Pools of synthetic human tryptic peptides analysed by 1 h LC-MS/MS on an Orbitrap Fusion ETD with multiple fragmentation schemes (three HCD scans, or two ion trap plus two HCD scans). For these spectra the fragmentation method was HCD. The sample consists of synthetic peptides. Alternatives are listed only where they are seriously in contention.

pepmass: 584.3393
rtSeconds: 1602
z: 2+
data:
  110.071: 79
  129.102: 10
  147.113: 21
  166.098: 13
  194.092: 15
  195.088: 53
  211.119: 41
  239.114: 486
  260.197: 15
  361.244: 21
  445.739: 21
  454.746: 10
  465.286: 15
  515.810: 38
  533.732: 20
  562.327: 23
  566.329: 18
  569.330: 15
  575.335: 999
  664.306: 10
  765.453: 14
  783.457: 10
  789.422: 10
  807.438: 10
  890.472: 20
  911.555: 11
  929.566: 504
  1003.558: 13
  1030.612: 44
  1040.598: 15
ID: HTPTGTLVTIK - very strong, 99%
Modified residues: none; Monoisotopic mass: 1166.6659 Da; Explained intensity: 93%; Backbone bonds with an ion: 5 of 10; Neutral mass: 1166.664 Da; Residues whose order the peaks leave open: P3-V8
Fragment annotation: 147.113 -> y1, 260.197 -> y2, 361.244 -> y3, 929.566 -> y9, 465.286 -> y9++, 1030.612 -> y10, 515.810 -> y10++, 239.114 -> b2, 807.438 -> b8, 454.746 -> b9++, 129.102 -> y1-H2O, 911.555 -> y9-H2O, 789.422 -> b8-H2O, 890.472 -> b9-H2O, 445.739 -> b9-H2O++, 1003.558 -> b10-H2O, 211.119 -> a2, 575.335 -> precursor-H2O++, 569.330 -> internal-PTGTLV, 110.071 -> imm H